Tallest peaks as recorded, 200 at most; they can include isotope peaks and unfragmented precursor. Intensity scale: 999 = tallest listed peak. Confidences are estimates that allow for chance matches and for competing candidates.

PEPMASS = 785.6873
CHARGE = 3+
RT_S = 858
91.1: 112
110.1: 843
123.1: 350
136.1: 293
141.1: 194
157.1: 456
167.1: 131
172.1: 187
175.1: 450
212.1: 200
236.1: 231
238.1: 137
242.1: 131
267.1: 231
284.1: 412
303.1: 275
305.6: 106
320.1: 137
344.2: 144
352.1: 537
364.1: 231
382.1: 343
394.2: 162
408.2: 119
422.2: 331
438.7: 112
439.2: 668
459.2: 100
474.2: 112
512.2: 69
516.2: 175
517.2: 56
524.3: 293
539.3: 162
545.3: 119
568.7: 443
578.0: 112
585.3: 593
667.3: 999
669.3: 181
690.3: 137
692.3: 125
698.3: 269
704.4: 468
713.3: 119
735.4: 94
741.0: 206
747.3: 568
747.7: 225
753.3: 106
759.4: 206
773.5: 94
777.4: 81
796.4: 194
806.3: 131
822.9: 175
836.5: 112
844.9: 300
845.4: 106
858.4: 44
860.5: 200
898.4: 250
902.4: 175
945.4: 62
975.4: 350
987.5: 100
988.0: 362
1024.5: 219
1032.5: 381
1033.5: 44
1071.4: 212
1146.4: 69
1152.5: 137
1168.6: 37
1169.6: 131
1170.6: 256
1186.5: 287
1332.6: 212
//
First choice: DSGTYQGQWYHGMRHGYGVR
Certainty: 90%
Monoisotopic mass: 2354.0399 Da
Taxon: Apis mellifera
Cleavage: one end was not made by the enzyme
Stretches of unproven order: D1-Y5, G7-W9, M13-V19
Assignments:
667.3: y11++
110.1: imm. H
585.3: y10++
747.3: y19+++ or b13-H2O++
157.1: y1-H2O
175.1: y1
568.7: y14+++
1032.5: y9
975.4: y8
136.1: imm. Y
524.3: b5
1186.5: b10
1332.6: y11
242.1: b3-H2O
1169.6: y10
692.3: b7-NH3
512.2: b9++
1033.5: y9 isotope
1168.6: b10-H2O

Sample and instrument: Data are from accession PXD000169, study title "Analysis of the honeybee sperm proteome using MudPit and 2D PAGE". The sample was taken from Apis mellifera. Enzyme: trypsin. Fragment masses are of low resolution, good to about 0.5 m/z.